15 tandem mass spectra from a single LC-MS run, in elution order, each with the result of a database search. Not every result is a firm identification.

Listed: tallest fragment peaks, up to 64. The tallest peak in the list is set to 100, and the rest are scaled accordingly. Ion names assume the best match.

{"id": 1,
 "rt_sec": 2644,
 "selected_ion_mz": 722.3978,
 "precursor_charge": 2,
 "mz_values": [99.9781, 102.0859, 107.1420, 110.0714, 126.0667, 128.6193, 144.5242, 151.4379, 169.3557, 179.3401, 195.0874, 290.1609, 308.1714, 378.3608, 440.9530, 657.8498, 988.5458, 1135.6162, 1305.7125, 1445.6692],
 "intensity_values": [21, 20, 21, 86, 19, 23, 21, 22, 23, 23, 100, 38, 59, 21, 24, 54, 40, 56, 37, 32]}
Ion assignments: 988.5458 -> y8 | 1135.6162 -> y9 +F | 1305.7125 -> y11 +GI | 195.0874 -> b2 +HG | 308.1714 -> b3 +I | 290.1609 -> b3-H2O | 110.0714 -> H immonium
Sequences that fit:
- HGIFSNEKNIRK selected as M+1 - probable
Mods: none
Chemical formula: C63H103N21O18
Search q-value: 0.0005
Stretches of unproven order: S5-K12

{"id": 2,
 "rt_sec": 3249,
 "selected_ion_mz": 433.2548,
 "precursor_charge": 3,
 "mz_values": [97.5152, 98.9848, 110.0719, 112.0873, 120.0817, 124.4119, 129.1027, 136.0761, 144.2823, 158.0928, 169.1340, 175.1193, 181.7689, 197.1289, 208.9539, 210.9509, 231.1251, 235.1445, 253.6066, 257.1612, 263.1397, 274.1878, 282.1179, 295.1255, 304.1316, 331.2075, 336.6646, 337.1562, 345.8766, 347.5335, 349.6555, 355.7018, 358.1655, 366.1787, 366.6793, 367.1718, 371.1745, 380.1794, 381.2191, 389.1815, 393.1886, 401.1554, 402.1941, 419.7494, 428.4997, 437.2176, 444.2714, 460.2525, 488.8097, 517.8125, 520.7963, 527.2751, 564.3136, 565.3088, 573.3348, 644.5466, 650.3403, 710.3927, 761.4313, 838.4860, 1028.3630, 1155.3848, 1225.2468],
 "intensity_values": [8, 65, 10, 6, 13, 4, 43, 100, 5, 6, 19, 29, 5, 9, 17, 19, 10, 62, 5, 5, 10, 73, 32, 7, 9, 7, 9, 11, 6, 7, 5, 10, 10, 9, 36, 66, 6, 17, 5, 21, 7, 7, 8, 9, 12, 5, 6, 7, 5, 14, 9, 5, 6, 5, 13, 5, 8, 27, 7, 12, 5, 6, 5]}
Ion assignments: 175.1193 -> y1 +R | 274.1878 -> y2 +V | 460.2525 -> y4 +AD | 573.3348 -> y5 +L | 710.3927 -> y6 +H | 355.7018 -> y6 2+ | 838.4860 -> y7 +K | 419.7494 -> y7 2+ | 517.8125 -> y9 2+ +PV | 263.1397 -> b2 +YV | 158.0928 -> y1-NH3 | 257.1612 -> y2-NH3 | 235.1445 -> a2 | 437.2176 -> internal-HLAD | 110.0719 -> H immonium | 112.0873 -> R-NH3 immonium | 136.0761 -> Y immonium
Sequences that fit:
- YVPVKHLADVR selected as M+1 - secure
Mods: none
Chemical formula: C60H97N17O15
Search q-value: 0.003
Stretches of unproven order: Y1-V2, P3-V4, A8-D9

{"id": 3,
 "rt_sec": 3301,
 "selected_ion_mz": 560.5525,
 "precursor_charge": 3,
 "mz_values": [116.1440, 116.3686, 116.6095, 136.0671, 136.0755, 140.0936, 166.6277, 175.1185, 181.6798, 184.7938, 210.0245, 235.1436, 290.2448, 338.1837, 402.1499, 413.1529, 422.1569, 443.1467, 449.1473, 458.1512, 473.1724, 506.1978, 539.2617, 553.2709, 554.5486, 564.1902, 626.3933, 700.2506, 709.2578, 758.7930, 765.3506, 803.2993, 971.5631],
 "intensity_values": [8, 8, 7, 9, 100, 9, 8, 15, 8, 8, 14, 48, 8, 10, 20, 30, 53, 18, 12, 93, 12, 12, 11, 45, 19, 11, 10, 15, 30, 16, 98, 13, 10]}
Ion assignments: 175.1185 -> y1 +R | 338.1837 -> y2 +Y | 553.2709 -> y4 +SQ | 765.3506 -> y6 +PD | 709.2578 -> y12 2+ | 473.1724 -> y12 3+ | 758.7930 -> y13 2+ +V | 506.1978 -> y13 3+ | 458.1512 -> b8 2+ | 564.1902 -> b10 2+ +PD | 700.2506 -> y12-H2O 2+ | 449.1473 -> b8-H2O 2+ | 235.1436 -> a2 | 554.5486 -> parent-H2O 3+ | 136.0755 -> Y immonium
Sequences that fit:
- YVGHSMSDPDSQYR + a calcium ion in place of two protons (+37.947 Da) (site open) - uncertain

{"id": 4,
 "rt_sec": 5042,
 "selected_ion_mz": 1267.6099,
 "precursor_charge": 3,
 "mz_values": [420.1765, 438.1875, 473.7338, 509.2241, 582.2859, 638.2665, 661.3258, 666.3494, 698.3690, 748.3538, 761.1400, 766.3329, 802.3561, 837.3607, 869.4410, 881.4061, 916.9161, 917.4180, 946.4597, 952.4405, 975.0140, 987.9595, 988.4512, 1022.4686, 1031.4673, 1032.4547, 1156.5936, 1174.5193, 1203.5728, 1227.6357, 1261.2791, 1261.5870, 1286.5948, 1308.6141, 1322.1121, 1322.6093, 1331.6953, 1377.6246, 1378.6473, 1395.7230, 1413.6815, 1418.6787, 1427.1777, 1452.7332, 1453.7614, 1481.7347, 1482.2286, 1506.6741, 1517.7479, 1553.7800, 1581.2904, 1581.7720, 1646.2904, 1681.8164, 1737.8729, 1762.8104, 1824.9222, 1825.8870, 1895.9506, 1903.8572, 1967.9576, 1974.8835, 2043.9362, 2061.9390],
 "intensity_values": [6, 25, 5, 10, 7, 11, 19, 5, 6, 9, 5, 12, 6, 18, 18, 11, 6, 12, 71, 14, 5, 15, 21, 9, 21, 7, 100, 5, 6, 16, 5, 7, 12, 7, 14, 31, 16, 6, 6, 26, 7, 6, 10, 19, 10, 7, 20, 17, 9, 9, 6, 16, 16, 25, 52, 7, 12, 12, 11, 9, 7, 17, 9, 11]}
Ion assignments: 661.3258 -> y7 | 748.3538 -> y8 +S | 946.4597 -> y10 +PT | 473.7338 -> y10 2+ | 1156.5936 -> y12 +PI | 1227.6357 -> y13 +A | 1395.7230 -> y15 +PA | 698.3690 -> y15 2+ | 1452.7332 -> y16 +G | 1553.7800 -> y17 +T | 1737.8729 -> y19 +PS | 869.4410 -> y19 2+ | 1824.9222 -> y20 +S | 1895.9506 -> y21 +A | 1481.7347 -> y32 2+ | 1581.2904 -> y35 2+ +GAA | 438.1875 -> b3 +NWH | 509.2241 -> b4 +A | 638.2665 -> b5 +E | 766.3329 -> b7 +GA | 837.3607 -> b8 +A | 1377.6246 -> b13 | 1506.6741 -> b14 +E | 802.3561 -> b15 2+ +P | 881.4061 -> b17 2+ +SA | 916.9161 -> b18 2+ +A | 1903.8572 -> b19 +A | 952.4405 -> b19 2+ | 1974.8835 -> b20 +A | 987.9595 -> b20 2+ | 2061.9390 -> b21 +S | 1031.4673 -> b21 2+ | 1286.5948 -> b27 2+ | 1322.1121 -> b28 2+ +A | 1427.1777 -> b30 2+ +PI | 420.1765 -> b3-H2O | 2043.9362 -> b21-H2O | 1022.4686 -> b21-H2O 2+ | 1418.6787 -> b30-NH3 2+ | 1261.2791 -> parent-NH3 3+ | 917.4180 -> b18 2+ M+1 | 1322.6093 -> b28 2+ M+1 | 1482.2286 -> y32 2+ M+1
Sequences that fit:
- NWHAEGAAPSRAEEPSAAAASPSTGPAAPIPTSPSTSGGR selected as M+2 - secure
Mods: none
Chemical formula: C160H248N50O58
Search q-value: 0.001
Stretches of unproven order: N1-H3, G6-A7, P9-E13, S16-A17, P22-S23, P26-A27, P29-I30, P31-T32, P34-R40

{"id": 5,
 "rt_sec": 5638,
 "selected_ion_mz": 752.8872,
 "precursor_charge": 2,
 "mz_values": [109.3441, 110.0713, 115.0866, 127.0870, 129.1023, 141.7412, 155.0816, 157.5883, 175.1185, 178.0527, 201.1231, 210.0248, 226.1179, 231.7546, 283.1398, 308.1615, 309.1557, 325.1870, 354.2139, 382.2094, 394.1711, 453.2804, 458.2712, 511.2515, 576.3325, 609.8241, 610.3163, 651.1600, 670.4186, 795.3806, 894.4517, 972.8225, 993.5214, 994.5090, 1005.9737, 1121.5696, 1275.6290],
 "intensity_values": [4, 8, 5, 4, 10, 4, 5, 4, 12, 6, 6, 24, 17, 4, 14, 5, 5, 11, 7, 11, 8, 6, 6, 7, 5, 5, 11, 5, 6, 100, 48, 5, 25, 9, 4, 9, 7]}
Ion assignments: 175.1185 -> y1 +R | 795.3806 -> y6 | 894.4517 -> y7 +V | 993.5214 -> y8 +V | 1121.5696 -> y9 +Q | 609.8241 -> y10 2+ +P | 1275.6290 -> y11 +G | 511.2515 -> b5 | 610.3163 -> b6 +V | 201.1231 -> a2 | 127.0870 -> internal-GP-CO | 155.0816 -> internal-GP | 226.1179 -> internal-PQ | 283.1398 -> internal-GPQ | 325.1870 -> internal-PQV | 382.2094 -> internal-GPQV
Sequences that fit:
- VEGPQVVPTQYMR selected as M+1 - secure
Mods: none
Chemical formula: C66H106N18O20S
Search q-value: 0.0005
Stretches of unproven order: V1-E2, P8-M12

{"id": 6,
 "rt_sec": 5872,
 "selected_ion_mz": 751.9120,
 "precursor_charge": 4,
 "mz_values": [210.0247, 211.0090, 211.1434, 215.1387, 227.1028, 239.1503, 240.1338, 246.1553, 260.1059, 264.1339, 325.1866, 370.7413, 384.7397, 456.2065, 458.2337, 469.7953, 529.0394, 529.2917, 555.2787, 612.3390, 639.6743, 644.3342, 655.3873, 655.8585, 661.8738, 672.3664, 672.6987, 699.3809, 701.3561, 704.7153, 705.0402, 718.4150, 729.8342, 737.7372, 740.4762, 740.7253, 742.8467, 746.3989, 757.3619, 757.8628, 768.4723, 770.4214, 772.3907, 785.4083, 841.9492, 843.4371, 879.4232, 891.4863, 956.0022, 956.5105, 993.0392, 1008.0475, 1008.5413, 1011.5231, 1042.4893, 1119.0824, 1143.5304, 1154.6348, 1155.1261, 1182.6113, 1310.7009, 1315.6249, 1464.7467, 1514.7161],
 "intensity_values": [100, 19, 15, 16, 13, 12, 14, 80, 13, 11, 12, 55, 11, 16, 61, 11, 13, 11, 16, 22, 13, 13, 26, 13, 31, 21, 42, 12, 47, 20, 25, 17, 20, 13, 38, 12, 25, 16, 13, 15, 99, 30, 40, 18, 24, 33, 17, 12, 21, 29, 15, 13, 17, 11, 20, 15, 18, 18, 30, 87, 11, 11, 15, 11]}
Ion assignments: 246.1553 -> y2 +AR | 458.2337 -> y4 +PN[+0.9840] | 644.3342 -> y6 +SV | 701.3561 -> y7 +G | 772.3907 -> y8 +A | 843.4371 -> y9 +A | 956.5105 -> y10 +L | 1182.6113 -> y12 +PE | 1310.7009 -> y13 +K | 655.8585 -> y13 2+ | 785.4083 -> y15 2+ +MQ | 841.9492 -> y16 2+ +L | 891.4863 -> y17 2+ +V | 956.0022 -> y18 2+ +E | 1119.0824 -> y21 2+ +PTQ | 655.3873 -> b6 | 768.4723 -> b7 +I | 384.7397 -> b7 2+ | 612.3390 -> b11 2+ | 661.8738 -> b12 2+ +V | 718.4150 -> b13 2+ +L | 1011.5231 -> y19-NH3 2+ | 740.4762 -> a7 | 211.1434 -> internal-IP | 227.1028 -> internal-PE | 260.1059 -> internal-MQ | 456.2065 -> internal-PTQE | 555.2787 -> internal-PTQEV
Sequences that fit:
- IRDKAAIPTQEVLMQKPELAAGSVPN[+0.9840]AR - secure
Mods: deamidation on N26
Chemical formula: C130H222N38O41S
Precursor error: +0.5 ppm
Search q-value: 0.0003
Stretches of unproven order: I1-A6, P8-Q10, M14-Q15, P17-E18, S23-V24, P25-N26, A27-R28

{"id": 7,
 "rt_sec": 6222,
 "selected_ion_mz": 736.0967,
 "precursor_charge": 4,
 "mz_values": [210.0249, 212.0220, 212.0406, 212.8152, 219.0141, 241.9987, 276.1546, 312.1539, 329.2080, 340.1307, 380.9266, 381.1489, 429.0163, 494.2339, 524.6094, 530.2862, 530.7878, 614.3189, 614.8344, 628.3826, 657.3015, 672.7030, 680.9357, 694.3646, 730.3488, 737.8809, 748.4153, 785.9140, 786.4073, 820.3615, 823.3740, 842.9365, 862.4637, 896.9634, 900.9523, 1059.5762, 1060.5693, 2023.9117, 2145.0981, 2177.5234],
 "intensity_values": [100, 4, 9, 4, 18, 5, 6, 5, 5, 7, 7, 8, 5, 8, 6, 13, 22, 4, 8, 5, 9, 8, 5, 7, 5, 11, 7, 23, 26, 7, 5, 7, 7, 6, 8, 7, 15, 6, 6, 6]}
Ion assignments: 276.1546 -> y2 +EK | 785.9140 -> y13 2+ | 842.9365 -> y14 2+ +N | 381.1489 -> b4 | 494.2339 -> b5 +L | 657.3015 -> b6 +Y | 820.3615 -> b7 +Y
Sequences that fit:
- GDHALYYGTYDNPSLQDEDRIQIEK selected as M+1 - probable
Mods: none
Chemical formula: C128H190N34O46
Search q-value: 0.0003
Stretches of unproven order: G1-A4, G8-D11, P13-I23, E24-K25

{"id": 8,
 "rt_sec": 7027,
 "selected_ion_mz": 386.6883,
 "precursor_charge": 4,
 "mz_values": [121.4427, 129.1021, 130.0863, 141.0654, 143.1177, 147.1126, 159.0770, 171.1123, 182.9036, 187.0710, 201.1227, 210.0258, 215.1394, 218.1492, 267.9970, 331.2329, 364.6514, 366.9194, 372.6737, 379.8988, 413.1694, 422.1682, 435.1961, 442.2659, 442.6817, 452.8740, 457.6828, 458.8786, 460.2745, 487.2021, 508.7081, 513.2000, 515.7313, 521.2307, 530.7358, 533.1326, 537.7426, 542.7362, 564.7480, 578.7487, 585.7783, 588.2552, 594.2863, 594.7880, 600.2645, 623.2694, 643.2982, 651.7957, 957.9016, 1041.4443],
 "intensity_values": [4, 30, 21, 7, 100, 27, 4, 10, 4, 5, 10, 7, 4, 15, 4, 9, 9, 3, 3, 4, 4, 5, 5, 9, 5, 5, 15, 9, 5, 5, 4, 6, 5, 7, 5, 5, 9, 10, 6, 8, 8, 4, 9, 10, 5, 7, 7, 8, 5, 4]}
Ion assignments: 147.1126 -> y1 +K | 218.1492 -> y2 +A | 331.2329 -> y3 +L | 460.2745 -> y4 +E | 537.7426 -> y9 2+ | 594.2863 -> y10 2+ +I | 651.7957 -> y11 2+ +D | 171.1123 -> b2 +GL | 542.7362 -> b10 2+ | 129.1021 -> y1-H2O | 130.0863 -> y1-NH3 | 201.1227 -> y2-NH3 | 442.2659 -> y4-H2O | 143.1177 -> a2 | 159.0770 -> internal-AD-CO | 187.0710 -> internal-AD | 594.7880 -> y10 2+ M+1
Sequences that fit:
- GLADISTEMKELAK with a calcium ion in place of two protons (+37.947 Da) (unlocalised) - probable

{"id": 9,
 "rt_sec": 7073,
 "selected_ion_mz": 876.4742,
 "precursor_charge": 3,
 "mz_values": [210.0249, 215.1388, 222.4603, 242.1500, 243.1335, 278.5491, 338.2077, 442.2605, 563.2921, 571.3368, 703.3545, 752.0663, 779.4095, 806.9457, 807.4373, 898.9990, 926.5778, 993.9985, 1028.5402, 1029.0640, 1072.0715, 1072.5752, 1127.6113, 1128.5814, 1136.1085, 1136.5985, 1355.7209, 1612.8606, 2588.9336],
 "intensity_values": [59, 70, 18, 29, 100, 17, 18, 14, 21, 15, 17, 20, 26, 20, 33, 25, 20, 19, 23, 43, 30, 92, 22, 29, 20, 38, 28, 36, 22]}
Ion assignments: 571.3368 -> y5 | 926.5778 -> y8 +ARK | 1355.7209 -> y12 | 1612.8606 -> y15 +TGV | 806.9457 -> y15 2+ | 898.9990 -> y17 2+ +AL | 1072.0715 -> y21 2+ | 1136.1085 -> y22 2+ +Q | 243.1335 -> b2 +EL | 1028.5402 -> b20 2+ | 338.2077 -> b3-H2O | 215.1388 -> a2 | 242.1500 -> internal-IQ | 1072.5752 -> y21 2+ M+1
Sequences that fit:
- ELIQSSTAALTGVEGQDARKPLQLT selected as M+1 - probable
Mods: none
Chemical formula: C112H192N32O40
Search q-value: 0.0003
Stretches of unproven order: E1-L2, S5-A8, A9-L10, T11-V13, E14-D17, A18-K20, P21-T25

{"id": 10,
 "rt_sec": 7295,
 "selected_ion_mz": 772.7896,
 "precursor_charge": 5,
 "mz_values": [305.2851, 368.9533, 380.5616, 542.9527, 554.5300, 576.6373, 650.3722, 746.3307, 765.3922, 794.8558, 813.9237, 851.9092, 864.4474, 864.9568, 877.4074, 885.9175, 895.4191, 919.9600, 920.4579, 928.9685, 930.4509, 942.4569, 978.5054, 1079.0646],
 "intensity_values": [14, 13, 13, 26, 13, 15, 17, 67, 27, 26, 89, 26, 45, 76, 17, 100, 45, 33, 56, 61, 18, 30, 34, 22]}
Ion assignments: 650.3722 -> y10 2+ | 765.3922 -> y12 2+ +DD | 813.9237 -> y13 2+ +P | 542.9527 -> y13 3+ | 864.4474 -> y14 2+ +T | 576.6373 -> y14 3+ | 928.9685 -> y15 2+ +E | 978.5054 -> y16 2+ +V | 746.3307 -> b13 2+ | 794.8558 -> b14 2+ +P | 919.9600 -> y15-H2O 2+ | 920.4579 -> y15-NH3 2+ | 885.9175 -> b16-H2O 2+ | 942.4569 -> b17-H2O 2+ | 864.9568 -> y14 2+ M+1
Sequences that fit:
- HSIVEQTAMQHNDPLSLVETPDDQLDREELRLK selected as M+3 - probable
Mods: none
Chemical formula: C163H266N48O58S
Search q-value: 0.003
Stretches of unproven order: H1-D13, L15-L17, Q24-K33

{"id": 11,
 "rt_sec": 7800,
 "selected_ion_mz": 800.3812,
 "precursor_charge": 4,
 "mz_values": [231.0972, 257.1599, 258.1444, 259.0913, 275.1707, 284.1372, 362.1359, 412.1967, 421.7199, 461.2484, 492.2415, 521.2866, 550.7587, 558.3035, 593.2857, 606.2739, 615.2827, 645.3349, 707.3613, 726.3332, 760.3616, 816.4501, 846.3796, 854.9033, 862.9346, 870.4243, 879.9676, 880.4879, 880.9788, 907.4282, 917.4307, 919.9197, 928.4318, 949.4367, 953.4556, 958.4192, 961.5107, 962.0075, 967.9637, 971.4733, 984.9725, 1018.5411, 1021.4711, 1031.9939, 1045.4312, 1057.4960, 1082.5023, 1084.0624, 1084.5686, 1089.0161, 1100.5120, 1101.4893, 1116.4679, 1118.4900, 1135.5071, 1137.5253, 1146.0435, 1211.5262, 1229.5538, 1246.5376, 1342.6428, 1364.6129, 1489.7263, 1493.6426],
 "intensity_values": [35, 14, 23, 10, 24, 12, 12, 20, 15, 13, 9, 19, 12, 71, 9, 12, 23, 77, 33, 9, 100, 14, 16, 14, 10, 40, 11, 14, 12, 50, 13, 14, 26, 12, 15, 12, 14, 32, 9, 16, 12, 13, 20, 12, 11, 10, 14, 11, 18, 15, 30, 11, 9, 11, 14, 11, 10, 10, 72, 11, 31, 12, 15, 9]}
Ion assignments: 275.1707 -> y2 +QK | 461.2484 -> y3 +W | 558.3035 -> y4 +P | 645.3349 -> y5 +S | 760.3616 -> y6 +D | 907.4282 -> y7 +F | 1021.4711 -> y8 +N | 1135.5071 -> y9 +N | 1364.6129 -> y11 +TQ | 854.9033 -> y14 2+ +SKE | 928.4318 -> y15 2+ +F | 984.9725 -> y16 2+ +L | 521.2866 -> b5 | 707.3613 -> b6 +W | 870.4243 -> b7 +Y | 971.4733 -> b8 +T | 1100.5120 -> b9 +E | 550.7587 -> b9 2+ | 1229.5538 -> b10 +E | 615.2827 -> b10 2+ | 1342.6428 -> b11 +L | 917.4307 -> b15 2+ | 967.9637 -> b16 2+ +T | 1031.9939 -> b17 2+ +Q | 1089.0161 -> b18 2+ +N | 1146.0435 -> b19 2+ +N | 257.1599 -> y2-H2O | 258.1444 -> y2-NH3 | 1118.4900 -> y9-NH3 | 1246.5376 -> y10-NH3 | 846.3796 -> y14-NH3 2+ | 919.9197 -> y15-NH3 2+ | 953.4556 -> b8-H2O | 1082.5023 -> b9-H2O | 606.2739 -> b10-H2O 2+ | 1137.5253 -> b19-NH3 2+ | 231.0972 -> internal-TE | 259.0913 -> internal-EE | 284.1372 -> internal-PW | 412.1967 -> internal-PWQ | 492.2415 -> internal-FSKE
Sequences that fit:
- LAAQHWYTEELFSKETQNNFDSPWQK selected as M+1 - secure
Mods: none
Chemical formula: C146H205N37O45
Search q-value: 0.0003
Stretches of unproven order: L1-H5, S13-E15, Q25-K26

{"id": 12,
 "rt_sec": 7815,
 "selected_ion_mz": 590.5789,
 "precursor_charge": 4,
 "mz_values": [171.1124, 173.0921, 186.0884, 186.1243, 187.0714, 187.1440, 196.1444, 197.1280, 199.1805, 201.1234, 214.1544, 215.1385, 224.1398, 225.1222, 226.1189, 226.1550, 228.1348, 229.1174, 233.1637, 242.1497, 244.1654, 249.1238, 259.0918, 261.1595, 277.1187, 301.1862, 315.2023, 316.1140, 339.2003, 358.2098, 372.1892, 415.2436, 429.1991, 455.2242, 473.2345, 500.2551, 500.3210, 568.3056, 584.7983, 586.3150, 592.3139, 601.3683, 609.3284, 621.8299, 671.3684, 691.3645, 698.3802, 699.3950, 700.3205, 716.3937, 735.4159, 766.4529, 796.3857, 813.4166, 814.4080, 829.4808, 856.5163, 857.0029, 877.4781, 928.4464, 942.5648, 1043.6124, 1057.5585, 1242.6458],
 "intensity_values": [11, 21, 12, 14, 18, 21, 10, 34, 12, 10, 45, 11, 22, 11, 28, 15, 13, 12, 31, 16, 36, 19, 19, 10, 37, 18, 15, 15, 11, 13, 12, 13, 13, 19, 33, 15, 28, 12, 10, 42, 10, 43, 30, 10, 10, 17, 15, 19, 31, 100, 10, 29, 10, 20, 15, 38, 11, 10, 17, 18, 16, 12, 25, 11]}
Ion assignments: 244.1654 -> y2 +PK | 315.2023 -> y3 +A | 500.3210 -> y5 +GK | 601.3683 -> y6 +T | 301.1862 -> y6 2+ | 201.1234 -> y6 3+ | 716.3937 -> y7 +D | 829.4808 -> y8 +L | 415.2436 -> y8 2+ | 942.5648 -> y9 +L | 1043.6124 -> y10 +T | 856.5163 -> y16 2+ | 242.1497 -> b2 +QL | 226.1550 -> y2-H2O | 698.3802 -> y7-H2O | 224.1398 -> b2-H2O | 225.1222 -> b2-NH3 | 372.1892 -> b3-NH3 | 500.2551 -> b4-H2O | 700.3205 -> b6-H2O | 813.4166 -> b7-H2O | 814.4080 -> b7-NH3 | 928.4464 -> b8-H2O | 214.1544 -> a2 | 186.1243 -> internal-GK | 187.1440 -> internal-LT-CO | 197.1280 -> internal-LT-H2O | 215.1385 -> internal-LT | 229.1174 -> internal-ID | 233.1637 -> internal-LF-CO | 249.1238 -> internal-FE-CO | 259.0918 -> internal-EE | 261.1595 -> internal-LF | 277.1187 -> internal-FE | 358.2098 -> internal-TGKA | 429.1991 -> internal-EAID
Sequences that fit:
- QLFEEAIDKQLTLLDTGKAPK selected as M+1 - secure
Mods: none
Chemical formula: C106H176N26O34
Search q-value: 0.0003
Stretches of unproven order: Q1-L2, F3-E5, A6-L11, G17-K18, P20-K21

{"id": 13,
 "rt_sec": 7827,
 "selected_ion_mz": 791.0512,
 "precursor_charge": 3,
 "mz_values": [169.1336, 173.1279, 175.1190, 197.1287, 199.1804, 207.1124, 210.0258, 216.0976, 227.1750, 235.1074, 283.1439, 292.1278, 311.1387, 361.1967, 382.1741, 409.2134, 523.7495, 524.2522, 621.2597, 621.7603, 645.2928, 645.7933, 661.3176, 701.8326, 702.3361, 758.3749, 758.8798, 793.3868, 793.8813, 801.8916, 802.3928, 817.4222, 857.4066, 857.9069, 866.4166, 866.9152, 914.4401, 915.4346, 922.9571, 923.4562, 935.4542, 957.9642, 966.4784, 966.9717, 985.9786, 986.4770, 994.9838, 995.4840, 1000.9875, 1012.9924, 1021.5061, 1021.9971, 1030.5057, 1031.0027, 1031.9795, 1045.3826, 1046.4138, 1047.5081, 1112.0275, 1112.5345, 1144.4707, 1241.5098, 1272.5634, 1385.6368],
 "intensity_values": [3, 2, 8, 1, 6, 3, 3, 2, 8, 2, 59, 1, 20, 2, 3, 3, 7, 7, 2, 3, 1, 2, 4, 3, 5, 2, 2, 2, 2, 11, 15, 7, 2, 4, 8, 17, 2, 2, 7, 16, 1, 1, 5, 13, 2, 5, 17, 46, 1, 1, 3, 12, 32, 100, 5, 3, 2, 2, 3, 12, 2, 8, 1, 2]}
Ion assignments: 175.1190 -> y1 +R | 361.1967 -> y2 +W | 661.3176 -> y4 +HY | 817.4222 -> y5 +R | 409.2134 -> y5 2+ | 523.7495 -> y7 2+ +ND | 645.2928 -> y9 2+ +QD | 701.8326 -> y10 2+ +L | 758.3749 -> y11 2+ +I | 801.8916 -> y12 2+ +S | 866.4166 -> y13 2+ +E | 922.9571 -> y14 2+ +L | 966.4784 -> y15 2+ +S | 994.9838 -> y16 2+ +G | 1030.5057 -> y17 2+ +A | 1112.0275 -> y18 2+ +Y | 311.1387 -> b2 +FY | 382.1741 -> b3 +A | 914.4401 -> y6-H2O | 915.4346 -> y6-NH3 | 1272.5634 -> y9-NH3 | 1385.6368 -> y10-NH3 | 793.3868 -> y12-NH3 2+ | 857.4066 -> y13-H2O 2+ | 857.9069 -> y13-NH3 2+ | 957.9642 -> y15-NH3 2+ | 985.9786 -> y16-H2O 2+ | 986.4770 -> y16-NH3 2+ | 1021.5061 -> y17-H2O 2+ | 1021.9971 -> y17-NH3 2+ | 283.1439 -> a2 | 199.1804 -> internal-IL-CO | 207.1124 -> internal-YA-CO | 216.0976 -> internal-AGS | 227.1750 -> internal-IL | 235.1074 -> internal-YA | 292.1278 -> internal-YAG | 524.2522 -> y7 2+ M+1 | 645.7933 -> y9 2+ M+1 | 702.3361 -> y10 2+ M+1 | 758.8798 -> y11 2+ M+1 | 793.8813 -> y12-NH3 2+ M+1 | 802.3928 -> y12 2+ M+1 | 866.9152 -> y13 2+ M+1 | 923.4562 -> y14 2+ M+1 | 966.9717 -> y15 2+ M+1 | 995.4840 -> y16 2+ M+1 | 1031.0027 -> y17 2+ M+1 | 1112.5345 -> y18 2+ M+1
Sequences that fit:
- FYAGSLESILQDNDRHYWR selected as M+1 - secure
Mods: none
Chemical formula: C107H152N30O32
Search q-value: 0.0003
Stretches of unproven order: Q11-D12, N13-D14, H16-Y17

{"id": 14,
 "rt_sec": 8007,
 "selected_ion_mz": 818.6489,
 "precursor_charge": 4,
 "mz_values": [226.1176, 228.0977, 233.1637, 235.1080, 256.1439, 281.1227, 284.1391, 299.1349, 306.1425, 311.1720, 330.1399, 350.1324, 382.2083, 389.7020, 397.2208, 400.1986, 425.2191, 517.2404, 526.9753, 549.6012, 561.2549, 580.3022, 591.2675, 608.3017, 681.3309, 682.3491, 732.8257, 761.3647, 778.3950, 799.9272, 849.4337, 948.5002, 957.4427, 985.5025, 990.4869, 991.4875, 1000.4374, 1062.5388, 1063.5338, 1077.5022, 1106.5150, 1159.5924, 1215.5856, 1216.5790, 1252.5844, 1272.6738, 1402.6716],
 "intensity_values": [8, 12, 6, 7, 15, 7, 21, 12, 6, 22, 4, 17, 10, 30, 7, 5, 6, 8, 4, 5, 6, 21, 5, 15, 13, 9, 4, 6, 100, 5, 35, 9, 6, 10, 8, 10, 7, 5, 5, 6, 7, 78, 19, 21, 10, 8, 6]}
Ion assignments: 681.3309 -> y6 | 778.3950 -> y7 +P | 389.7020 -> y7 2+ | 849.4337 -> y8 +A | 425.2191 -> y8 2+ | 948.5002 -> y9 +V | 1062.5388 -> y10 +N | 1159.5924 -> y11 +P | 580.3022 -> y11 2+ | 1272.6738 -> y12 +L | 284.1391 -> y5-NH3 2+ | 761.3647 -> y7-NH3 | 228.0977 -> b3-H2O | 299.1349 -> b4-H2O | 517.2404 -> b6-H2O | 226.1176 -> internal-QP | 306.1425 -> internal-SAF | 311.1720 -> internal-PNV | 382.2083 -> internal-PNVA | 397.2208 -> internal-PWL | 1063.5338 -> y10 M+1
Sequences that fit:
- GTSAFAWQWWHTQQPWLPNVAPPNHTGR selected as M+1 - favoured
- GTSAFAWQ[+0.9840]WWHTQQPWLPNVAPPNHTGR - outside chance
- GTSAFAWQWWHTQ[+0.9840]QPWLPNVAPPNHTGR - outside chance
- GTSAFAWQWWHTQQ[+0.9840]PWLPNVAPPNHTGR - outside chance

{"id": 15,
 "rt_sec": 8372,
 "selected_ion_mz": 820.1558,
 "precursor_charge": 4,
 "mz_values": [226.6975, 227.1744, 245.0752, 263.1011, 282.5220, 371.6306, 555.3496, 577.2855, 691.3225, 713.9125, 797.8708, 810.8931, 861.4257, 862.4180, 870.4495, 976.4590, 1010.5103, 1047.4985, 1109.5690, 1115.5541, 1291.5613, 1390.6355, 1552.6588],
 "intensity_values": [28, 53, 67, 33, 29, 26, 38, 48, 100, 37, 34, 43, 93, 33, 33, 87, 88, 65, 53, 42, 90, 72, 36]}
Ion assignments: 577.2855 -> y5 | 691.3225 -> y6 +N | 861.4257 -> y8 +GI | 976.4590 -> y9 +D | 1047.4985 -> y10 +A | 1291.5613 -> y12 +DE | 1390.6355 -> y13 +V | 227.1744 -> b2 +II | 555.3496 -> b5 +VQT | 870.4495 -> b8 +GEE | 1010.5103 -> b10-H2O | 1109.5690 -> b11-H2O | 245.0752 -> internal-DE
Sequences that fit:
- IIVQTGEEASVGDTVC[+57.0215]LIVDEADGINSDEVK selected as M+2 - uncertain
- ILVQTGEEASVGDTVC[+57.0215]LIVDEADGINSDEVK selected as M+2 - uncertain

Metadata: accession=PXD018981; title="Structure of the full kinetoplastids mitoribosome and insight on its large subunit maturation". The study's record names Leishmania tarentolae and Trypanosoma cruzi cruzi. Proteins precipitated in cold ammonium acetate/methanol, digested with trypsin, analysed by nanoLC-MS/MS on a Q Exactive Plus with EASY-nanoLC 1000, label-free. The enzyme used for digestion was trypsin.